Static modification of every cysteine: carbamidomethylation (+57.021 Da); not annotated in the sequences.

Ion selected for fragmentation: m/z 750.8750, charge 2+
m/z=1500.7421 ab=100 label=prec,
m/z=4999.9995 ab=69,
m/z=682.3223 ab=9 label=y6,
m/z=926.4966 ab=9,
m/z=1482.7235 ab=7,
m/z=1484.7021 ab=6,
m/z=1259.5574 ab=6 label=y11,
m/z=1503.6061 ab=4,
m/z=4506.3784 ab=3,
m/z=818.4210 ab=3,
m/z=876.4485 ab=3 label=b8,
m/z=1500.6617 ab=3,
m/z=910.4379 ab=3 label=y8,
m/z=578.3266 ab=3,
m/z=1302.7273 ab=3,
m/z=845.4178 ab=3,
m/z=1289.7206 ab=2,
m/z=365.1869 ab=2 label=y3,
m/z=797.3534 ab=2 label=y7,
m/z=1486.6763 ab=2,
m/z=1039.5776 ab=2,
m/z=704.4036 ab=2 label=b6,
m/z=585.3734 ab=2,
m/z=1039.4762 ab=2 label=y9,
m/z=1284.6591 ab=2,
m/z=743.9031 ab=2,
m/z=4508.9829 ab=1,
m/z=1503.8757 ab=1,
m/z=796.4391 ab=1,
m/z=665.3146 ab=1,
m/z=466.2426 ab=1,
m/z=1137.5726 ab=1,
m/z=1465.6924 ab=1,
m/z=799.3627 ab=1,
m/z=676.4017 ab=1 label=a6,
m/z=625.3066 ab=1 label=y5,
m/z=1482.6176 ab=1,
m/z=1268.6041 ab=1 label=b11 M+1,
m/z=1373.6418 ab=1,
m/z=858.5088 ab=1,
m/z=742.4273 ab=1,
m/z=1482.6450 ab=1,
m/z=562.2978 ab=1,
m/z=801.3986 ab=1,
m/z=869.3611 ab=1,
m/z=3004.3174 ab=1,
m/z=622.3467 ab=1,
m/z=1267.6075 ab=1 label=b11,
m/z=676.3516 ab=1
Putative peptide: KLGYELDGPYMSK
Confidence: high, 90%
PTMs: none; Calculated mass: 1499.7330 Da; Explained intensity: 47%; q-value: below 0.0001; Neutral mass: 1499.735 Da; Residues the ladder does not order: K1-L2, G3-Y4, P9-Y10, S12-K13

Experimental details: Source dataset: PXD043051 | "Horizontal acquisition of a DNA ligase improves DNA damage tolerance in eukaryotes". The sample was prepared from Adineta vaga. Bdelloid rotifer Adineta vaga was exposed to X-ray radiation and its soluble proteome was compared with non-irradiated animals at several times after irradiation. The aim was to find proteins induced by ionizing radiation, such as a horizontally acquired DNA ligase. Sample conditions: material: whole animal soluble protein extract. Protein digestion was performed with trypsin. The experiment used timsTOF Pro as its mass spectrometer.